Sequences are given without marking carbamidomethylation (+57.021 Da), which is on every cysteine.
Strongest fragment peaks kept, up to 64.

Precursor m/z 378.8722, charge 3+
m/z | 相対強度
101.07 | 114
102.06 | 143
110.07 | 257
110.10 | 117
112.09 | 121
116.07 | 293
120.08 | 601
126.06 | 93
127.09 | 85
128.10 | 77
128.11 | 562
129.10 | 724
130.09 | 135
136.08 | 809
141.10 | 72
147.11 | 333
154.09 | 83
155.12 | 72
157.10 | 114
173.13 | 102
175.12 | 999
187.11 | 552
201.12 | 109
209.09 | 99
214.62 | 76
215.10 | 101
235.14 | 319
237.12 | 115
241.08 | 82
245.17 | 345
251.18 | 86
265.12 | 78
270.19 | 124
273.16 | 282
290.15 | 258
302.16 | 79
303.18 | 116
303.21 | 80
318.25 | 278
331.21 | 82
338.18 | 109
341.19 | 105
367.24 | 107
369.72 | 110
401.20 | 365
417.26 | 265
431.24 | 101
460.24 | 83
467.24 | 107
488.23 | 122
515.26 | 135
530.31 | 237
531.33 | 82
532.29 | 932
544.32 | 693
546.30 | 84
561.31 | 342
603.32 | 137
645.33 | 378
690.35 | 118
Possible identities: {"RLFDANKDR": 0.99}
PTMs: none
Chemical formula: C48H79N17O15
Precursor error: +0.5 ppm
Explained intensity: 27%
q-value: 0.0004
Source protein: Glucose-6-phosphate isomerase (GPI, P06744)
Location: 28-36
Residues whose order the peaks leave open: R1-L2, N6-K7
Fragment assignments:
112.09: Imm-R-NH3
120.08: Imm-F
127.09: b2-NH3^2+
175.12: y1
270.19: b2
290.15: y2
302.16: b5^2+
417.26: b3
515.26: b4-NH3
532.29: b4
603.32: b5

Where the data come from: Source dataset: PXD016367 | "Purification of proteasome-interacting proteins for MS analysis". Sample origin: Homo sapiens. The sample: strain: HCT116; material: cells; genotype: PSMD6-EGFP-3xFLAG knock-in (homozygous); treatment: formaldehyde cross-linking 0.2%; extract: anti-FLAG pull-down, FLAG peptide elution. Digested with trypsin. MS2 spectra: HCD, acquired on Q Exactive.